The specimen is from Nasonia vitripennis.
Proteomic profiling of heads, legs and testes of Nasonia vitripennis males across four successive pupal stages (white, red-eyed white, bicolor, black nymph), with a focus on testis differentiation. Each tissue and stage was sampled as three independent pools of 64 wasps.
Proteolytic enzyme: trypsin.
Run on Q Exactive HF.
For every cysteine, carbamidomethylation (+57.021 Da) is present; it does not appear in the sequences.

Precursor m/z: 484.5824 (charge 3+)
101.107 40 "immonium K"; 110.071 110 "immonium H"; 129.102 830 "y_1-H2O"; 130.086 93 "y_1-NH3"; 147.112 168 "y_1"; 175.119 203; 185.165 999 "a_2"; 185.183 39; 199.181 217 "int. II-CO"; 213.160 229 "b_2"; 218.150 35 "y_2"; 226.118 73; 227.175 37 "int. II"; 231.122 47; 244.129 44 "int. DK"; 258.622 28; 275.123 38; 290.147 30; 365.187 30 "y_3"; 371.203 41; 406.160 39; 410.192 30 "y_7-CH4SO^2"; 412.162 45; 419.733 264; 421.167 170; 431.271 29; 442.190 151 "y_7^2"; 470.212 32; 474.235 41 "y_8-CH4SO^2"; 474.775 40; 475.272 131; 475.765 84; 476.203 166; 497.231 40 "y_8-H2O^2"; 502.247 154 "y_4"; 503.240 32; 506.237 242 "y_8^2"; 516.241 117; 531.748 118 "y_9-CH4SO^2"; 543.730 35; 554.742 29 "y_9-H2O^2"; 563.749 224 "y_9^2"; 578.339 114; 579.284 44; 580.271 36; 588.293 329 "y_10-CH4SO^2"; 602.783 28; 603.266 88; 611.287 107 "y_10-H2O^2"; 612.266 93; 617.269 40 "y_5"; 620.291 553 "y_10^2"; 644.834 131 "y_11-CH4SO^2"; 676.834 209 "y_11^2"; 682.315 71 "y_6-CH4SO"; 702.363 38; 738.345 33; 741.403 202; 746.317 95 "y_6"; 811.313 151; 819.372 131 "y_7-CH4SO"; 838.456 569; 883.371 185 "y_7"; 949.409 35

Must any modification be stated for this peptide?
Yes, the peptide is modified: oxidation on M10.

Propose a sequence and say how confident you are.
VIIDKHEDHM(+15.99)AK - firm

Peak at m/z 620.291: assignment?
The signal at m/z 620.291 is annotated y_10^2: the last 10 residues (IDKHEDHMAK), charge 2+.